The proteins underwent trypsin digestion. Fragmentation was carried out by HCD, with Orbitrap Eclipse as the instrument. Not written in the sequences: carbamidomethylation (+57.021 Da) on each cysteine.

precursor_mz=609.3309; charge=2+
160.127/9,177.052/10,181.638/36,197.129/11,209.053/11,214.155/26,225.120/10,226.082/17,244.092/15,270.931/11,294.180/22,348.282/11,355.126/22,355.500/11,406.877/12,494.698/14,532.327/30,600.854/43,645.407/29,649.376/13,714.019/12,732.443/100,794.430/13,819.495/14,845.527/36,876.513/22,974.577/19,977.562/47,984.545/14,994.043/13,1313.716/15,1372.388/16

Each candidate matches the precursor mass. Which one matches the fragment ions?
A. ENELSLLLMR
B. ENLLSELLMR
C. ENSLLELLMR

Answer: A
Matched b and y ion counts: 6 for A, 3 for B and 3 for C.

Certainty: secure
Fragment matches: 226.082 = b2-H2O, 244.092 = b2, 355.126 = b3-H2O, 532.327 = y4, 645.407 = y5, 732.443 = y6, 845.527 = y7, 974.577 = y8